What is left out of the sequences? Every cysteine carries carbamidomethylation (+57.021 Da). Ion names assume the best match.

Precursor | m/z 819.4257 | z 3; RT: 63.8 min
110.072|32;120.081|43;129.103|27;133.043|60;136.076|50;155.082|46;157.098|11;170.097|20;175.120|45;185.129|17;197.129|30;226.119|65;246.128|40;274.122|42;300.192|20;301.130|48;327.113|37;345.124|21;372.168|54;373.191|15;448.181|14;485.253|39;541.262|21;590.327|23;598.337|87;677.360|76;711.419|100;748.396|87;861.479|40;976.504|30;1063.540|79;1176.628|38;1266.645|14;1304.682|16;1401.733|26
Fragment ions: y1 175.120, y6 590.327, y7 677.360, y8 748.396, y9 861.479, y10 976.504, y11 1063.540, y12 1176.628, y14 1304.682, y15 1401.733, b2 301.130, b3 372.168, b4 485.253, b5 598.337, b6 711.419, int(PG) 155.082, int(AL) 185.129, int(PGA) 226.119, int(PSC-H2O) 327.113, int(PSC) 345.124, int(PGALSD) 541.262, H immonium 110.072, C(cam) immonium 133.043, Y immonium 136.076
Potential peptides:
* YHALLIPSCPGALSDLASSGSLAR - confident, 99%
Modifications: only the fixed ones | Theoretical neutral mass: 2455.2529 Da | Matched intensity: 80% | From protein: Glutamine amidotransferase-like class 1 domain-containing protein 1 (GATD1, A0A9L0TE85) | Species: Equus caballus | Order not fixed by the main ion series: Y1-H2, P7-C9, G11-A12, S19-A23

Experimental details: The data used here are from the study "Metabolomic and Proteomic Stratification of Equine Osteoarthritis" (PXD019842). Organism(s): Equus caballus. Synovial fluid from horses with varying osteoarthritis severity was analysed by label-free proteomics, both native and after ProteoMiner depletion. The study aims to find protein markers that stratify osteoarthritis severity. The sample: material: synovial fluid; extract: ProteoMiner depleted. The protease used was trypsin. The experiment used Q Exactive as its mass spectrometer.